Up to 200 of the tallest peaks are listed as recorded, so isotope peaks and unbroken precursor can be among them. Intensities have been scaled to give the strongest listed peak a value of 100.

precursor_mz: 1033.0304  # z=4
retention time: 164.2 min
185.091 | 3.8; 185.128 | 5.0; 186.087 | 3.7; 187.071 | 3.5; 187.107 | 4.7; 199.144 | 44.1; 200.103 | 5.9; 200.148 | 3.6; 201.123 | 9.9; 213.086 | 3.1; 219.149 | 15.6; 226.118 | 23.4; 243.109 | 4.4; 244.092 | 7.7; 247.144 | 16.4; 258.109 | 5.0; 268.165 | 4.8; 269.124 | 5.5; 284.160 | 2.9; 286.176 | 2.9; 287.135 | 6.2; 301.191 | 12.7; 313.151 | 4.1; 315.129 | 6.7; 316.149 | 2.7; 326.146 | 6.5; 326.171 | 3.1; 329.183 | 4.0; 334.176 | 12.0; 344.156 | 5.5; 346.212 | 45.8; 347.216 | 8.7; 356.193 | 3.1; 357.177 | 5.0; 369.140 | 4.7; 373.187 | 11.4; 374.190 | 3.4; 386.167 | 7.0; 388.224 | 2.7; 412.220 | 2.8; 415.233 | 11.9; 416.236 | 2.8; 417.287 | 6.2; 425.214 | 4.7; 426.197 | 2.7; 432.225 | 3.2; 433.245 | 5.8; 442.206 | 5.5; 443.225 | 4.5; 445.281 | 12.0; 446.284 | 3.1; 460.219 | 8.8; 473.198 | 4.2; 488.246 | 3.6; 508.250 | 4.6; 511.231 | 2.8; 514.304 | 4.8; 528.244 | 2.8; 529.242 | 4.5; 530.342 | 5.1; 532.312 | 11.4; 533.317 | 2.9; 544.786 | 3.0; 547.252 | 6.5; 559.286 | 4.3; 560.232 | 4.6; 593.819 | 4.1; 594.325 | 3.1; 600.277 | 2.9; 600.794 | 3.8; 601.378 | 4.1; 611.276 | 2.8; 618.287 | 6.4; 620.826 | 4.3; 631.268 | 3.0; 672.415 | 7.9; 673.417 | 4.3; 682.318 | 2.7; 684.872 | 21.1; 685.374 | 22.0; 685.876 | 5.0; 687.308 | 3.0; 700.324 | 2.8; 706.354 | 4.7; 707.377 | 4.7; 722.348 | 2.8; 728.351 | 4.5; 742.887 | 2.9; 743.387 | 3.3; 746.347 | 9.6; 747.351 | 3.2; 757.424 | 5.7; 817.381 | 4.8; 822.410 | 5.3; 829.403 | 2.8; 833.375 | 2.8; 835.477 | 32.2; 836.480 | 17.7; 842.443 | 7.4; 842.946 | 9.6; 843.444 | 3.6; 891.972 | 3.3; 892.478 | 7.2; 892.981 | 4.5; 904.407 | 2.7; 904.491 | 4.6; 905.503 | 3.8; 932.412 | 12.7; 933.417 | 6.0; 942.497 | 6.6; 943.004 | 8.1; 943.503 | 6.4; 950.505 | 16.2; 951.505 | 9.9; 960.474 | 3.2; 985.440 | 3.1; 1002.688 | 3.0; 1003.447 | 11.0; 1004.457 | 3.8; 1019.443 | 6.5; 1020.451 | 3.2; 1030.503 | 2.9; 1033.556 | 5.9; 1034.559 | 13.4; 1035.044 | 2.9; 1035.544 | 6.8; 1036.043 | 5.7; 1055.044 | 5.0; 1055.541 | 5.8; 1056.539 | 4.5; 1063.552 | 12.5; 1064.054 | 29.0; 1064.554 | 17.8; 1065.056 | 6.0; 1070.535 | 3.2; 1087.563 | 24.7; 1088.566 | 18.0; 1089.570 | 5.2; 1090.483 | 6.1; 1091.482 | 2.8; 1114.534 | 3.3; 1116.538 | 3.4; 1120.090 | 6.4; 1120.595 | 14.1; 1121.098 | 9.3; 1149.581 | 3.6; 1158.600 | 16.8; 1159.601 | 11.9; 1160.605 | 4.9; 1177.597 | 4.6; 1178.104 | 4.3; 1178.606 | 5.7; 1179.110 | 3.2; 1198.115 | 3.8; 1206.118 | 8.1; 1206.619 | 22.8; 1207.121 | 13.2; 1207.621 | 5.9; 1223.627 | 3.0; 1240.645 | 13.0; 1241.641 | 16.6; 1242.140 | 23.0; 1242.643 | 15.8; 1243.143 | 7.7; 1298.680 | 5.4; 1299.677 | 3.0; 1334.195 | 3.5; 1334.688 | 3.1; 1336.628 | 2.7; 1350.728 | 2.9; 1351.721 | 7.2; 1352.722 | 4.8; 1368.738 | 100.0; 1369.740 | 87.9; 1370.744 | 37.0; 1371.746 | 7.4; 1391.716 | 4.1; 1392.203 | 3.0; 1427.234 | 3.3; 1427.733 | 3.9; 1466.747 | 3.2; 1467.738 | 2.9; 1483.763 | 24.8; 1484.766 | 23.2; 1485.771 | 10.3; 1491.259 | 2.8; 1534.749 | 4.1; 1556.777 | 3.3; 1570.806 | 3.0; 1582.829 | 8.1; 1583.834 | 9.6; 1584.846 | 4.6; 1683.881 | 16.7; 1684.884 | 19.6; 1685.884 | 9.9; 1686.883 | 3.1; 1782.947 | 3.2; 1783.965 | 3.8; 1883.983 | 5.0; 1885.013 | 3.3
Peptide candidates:
1) VVFVSPQFSSAQADAIAGDIGGQTVTVDPLAHDYAANLRK | 99%
Modifications: none
Theoretical neutral mass: 4128.0916 Da
Matched intensity: 79%
Bond coverage: 26 of 39
Taxon: Chlorobaculum tepidum
Residues the ladder does not order: P6-Q7, S9-A15, G22-Q23, P29-L30, N37-K40
Interpreted peaks: [(1368.738, "y12"), (1369.740, "y12+i"), (346.212, "b3"), (199.144, "b2"), (1370.744, "y12+2i"), (835.477, "y7"), (1064.054, "y20^2+i"), (1483.763, "y13"), (1087.563, "y9"), (226.118, "int PQ"), (1484.766, "y13+i"), (1242.140, "y24^2+i"), (1206.619, "y23^2+i"), (685.374, "y12^2+i"), (684.872, "y12^2"), (1684.884, "y15+i"), (1088.566, "y9+i"), (1064.554, "y20^2+2i"), (836.480, "y7+i"), (1158.600, "y10"), (1683.881, "y15"), (1241.641, "y24^2"), (247.144, "int VF"), (950.505, "y8"), (1242.643, "y24^2+2i"), (219.149, "int VF-28"), (1120.595, "y21^2+i"), (1207.121, "y23^2+2i"), (301.191, "y5^2"), (1063.552, "y20^2"), (445.281, "b4"), (334.176, "int FVS"), (1159.601, "y10+i"), (373.187, "int PQF"), (532.312, "b5"), (1485.771, "y13+2i"), (201.123, "int TV"), (951.505, "y8+i"), (1685.884, "y15+2i"), (1583.834, "y14+i"), (842.946, "y15^2+i"), (1121.098, "y21^2+2i"), (460.219, "int SPQF"), (347.216, "b3+i"), (943.004, "y17^2+i"), (1582.829, "y14"), (1206.118, "y23^2"), (672.415, "y6"), (1243.143, "y24^2+3i"), (244.092, "int AGD"), (842.443, "y15^2"), (1371.746, "y12+3i"), (1351.721, "y12-17"), (386.167, "int AQAD"), (1035.544, "y19^2+i"), (315.129, "int QAD"), (942.497, "y17^2"), (547.252, "int PQFSS"), (1120.090, "y21^2"), (618.287, "int PQFSSA"), (943.503, "y17^2+2i"), (417.287, "a4"), (287.135, "int SAQ"), (1065.056, "y20^2+3i"), (1207.621, "y23^2+3i"), (200.103, "int AQ"), (433.245, "int VFVS"), (1055.541, "y20-17^2+i"), (1178.606, "y22^2+2i"), (1036.043, "y19^2+2i"), (757.424, "b7"), (344.156, "int GGQT"), (269.124, "int SAQ-18"), (1089.570, "y9+2i"), (530.342, "y4"), (357.177, "int IAGD"), (185.128, "int AI"), (1055.044, "y20-17^2"), (1883.983, "y17"), (258.109, "int ADA"), (685.876, "y12^2+2i"), (1160.605, "y10+2i"), (514.304, "b5-18"), (1352.722, "y12-17+i"), (187.107, "int VS"), (1584.846, "y14+2i"), (904.491, "b8"), (1177.597, "y22^2"), (243.109, "int GGQ"), (1178.104, "y22^2+i"), (673.417, "y6+i"), (313.151, "int SPQ"), (1534.749, "b15"), (601.378, "y5"), (329.183, "int QTV"), (1783.965, "y16+i"), (185.091, "int SP"), (186.087, "int GQ"), (200.148, "b2+i"), (843.444, "y15^2+2i"), (187.071, "int AD"), (374.190, "int PQF+i"), (891.972, "y16^2"), (1782.947, "y16"), (1466.747, "y13-17"), (1070.535, "y9-17"), (1179.110, "y22^2+3i"), (446.284, "b4+i"), (326.171, "int DPL"), (1686.883, "y15+3i"), (213.086, "int DP"), (356.193, "int IGGQ"), (284.160, "int VSP"), (533.317, "b5+i"), (1035.044, "y19^2"), (1467.738, "y13-17+i"), (1350.728, "y12-18"), (412.220, "int VSPQ"), (316.149, "int TVD")]

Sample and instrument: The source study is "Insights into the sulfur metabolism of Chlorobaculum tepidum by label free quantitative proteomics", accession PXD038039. Source organism: Chlorobaculum tepidum TLS. Lysis in S-TRAP buffer, TCEP/IAA, S-TRAP digestion, C18 desalting; nanoLC (C18, 45 min gradient for globules, 180 min for cells) on Orbitrap Fusion Lumos, DDA, HCD. Proteolysis was carried out with trypsin. Note that fragmentation was by HCD.